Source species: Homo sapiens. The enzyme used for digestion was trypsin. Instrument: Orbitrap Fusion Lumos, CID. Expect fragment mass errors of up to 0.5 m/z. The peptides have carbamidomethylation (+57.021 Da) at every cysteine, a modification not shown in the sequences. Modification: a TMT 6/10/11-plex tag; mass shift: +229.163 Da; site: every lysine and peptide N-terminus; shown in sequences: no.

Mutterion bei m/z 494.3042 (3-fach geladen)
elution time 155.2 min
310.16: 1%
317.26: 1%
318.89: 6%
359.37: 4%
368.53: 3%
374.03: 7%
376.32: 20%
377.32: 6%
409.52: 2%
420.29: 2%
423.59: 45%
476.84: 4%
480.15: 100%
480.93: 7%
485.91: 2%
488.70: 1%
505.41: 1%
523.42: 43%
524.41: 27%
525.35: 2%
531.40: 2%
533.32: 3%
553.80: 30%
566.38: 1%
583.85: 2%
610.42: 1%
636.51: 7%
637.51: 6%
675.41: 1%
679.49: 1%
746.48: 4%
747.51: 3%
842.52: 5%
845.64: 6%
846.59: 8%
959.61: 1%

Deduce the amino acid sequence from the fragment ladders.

With m/z 494.3042 and charge 3+, the precursor has a neutral mass of 1479.891 Da.

y series from the C-terminal end, starting value H2O + H+ (19.018):
y1 376.32: +357.30 = K(+229.16)
y2 523.42: +147.10 = F
y3 636.51: +113.09 = L/I
From the last y ion to the whole peptide (MH+): 844.39 = residues left unassigned

b series, read from the N-terminus, beginning at a proton (1.007):
b1 377.32: +376.31 = maybe F, or M(+15.99), after taking off the terminal +229.16
b? 675.41: +298.09 = residues left unassigned
b? 746.48: +71.07 = A
b? 845.64: +99.16 = V
Spacing between the final b ion and MH+ minus water: 617.25 = residues left unassigned

From these steps alone: [376.31 Da][298.09 Da]AVLFK. Leu and Ile weigh the same, so both are written L.

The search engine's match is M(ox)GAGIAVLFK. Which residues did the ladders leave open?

376.31: (tmt)-M(ox), 376.198 by calculation
298.09: GAGI, 298.164 by calculation
Total: 1479.889 Da calculated, 1479.891 Da from the precursor.

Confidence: secure, 99%
Peak annotations: 318.89 y3²⁺, 368.53 y4²⁺, 376.32 y1, 377.32 b1, 423.59 b7²⁺, 480.15 b8²⁺, 523.42 y2, 553.80 b9²⁺, 636.51 y3, 675.41 b5, 746.48 b6, 845.64 b7